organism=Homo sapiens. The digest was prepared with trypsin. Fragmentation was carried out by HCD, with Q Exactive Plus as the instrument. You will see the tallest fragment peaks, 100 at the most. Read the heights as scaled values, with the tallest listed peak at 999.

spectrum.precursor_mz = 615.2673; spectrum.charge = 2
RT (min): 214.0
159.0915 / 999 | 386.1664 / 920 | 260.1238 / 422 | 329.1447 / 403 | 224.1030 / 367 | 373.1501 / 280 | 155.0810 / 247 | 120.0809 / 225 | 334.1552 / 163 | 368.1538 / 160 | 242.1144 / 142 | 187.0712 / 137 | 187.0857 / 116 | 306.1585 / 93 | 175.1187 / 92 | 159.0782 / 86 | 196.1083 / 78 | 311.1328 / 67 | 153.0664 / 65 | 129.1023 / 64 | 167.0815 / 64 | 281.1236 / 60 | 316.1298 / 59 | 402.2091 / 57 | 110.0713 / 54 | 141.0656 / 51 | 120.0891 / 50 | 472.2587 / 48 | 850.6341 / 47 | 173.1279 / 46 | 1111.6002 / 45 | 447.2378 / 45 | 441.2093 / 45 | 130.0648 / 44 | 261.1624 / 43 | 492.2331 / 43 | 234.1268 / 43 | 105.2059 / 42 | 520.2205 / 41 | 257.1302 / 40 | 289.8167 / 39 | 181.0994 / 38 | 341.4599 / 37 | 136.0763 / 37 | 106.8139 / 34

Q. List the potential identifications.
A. GEWFLLGS(ph)PGS - very strong, 99%

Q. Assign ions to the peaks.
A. imm(F) 120.0809; PG internal 155.0810; a2 159.0782; imm(W) 159.0915; b2 187.0712; y3-H2O 242.1144; y3 260.1238; WF-CO internal 306.1585; EW internal 316.1298; y4-H3PO4 329.1447; WF internal 334.1552; b3 373.1501; y5-H3PO4 386.1664; WFL internal 447.2378; b4 520.2205